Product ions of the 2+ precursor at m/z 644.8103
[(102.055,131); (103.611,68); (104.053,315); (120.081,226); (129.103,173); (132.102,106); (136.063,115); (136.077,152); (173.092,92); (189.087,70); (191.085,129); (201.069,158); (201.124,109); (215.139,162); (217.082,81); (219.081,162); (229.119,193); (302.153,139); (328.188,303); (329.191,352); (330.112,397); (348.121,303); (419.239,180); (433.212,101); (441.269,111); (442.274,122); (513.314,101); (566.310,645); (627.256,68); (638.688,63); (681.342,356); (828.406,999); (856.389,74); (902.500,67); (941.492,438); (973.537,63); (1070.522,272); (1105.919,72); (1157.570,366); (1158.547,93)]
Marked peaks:
y3 +PFR: 419.239
y4 +F: 566.310
y5 +D: 681.342
y6 +F: 828.406
y7 +I: 941.492
y8 +E: 1070.522
y9 +S: 1157.570
b2 +MS: 219.081
b3 +E: 348.121
b2-H2O: 201.069
b3-H2O: 330.112
a2: 191.085
SE-CO internal: 189.087
SE internal: 217.082
E immonium: 102.055
M immonium: 104.053
F immonium: 120.081
Suggested sequence: MSEIFDFPFR (prob. 0.90)
Mods: none | Formula: C61H85N13O16S | Mass error: +7.9 ppm | Share of listed intensity explained: 64% | Bonds covered: 7 of 9 | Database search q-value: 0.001 | Observed mass: 1287.606 Da | Order not shown by the fragments: P8-R10

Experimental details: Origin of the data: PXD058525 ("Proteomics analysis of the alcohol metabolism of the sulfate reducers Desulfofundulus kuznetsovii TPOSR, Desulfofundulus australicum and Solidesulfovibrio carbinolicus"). Recorded for this sample: organism: Desulfofundulus kuznetsovii; strain: TPOSR; material: cells; genotype: wild type; treatment: electron donor: butanol; dose: 5 mM; medium: sulfate basal medium with cobalt and vitamin B12; time: mid-exponential phase; setting: 55 °C. Protein digestion was performed with trypsin. The instrument in this experiment was Orbitrap Exploris 480; ions were fragmented by HCD.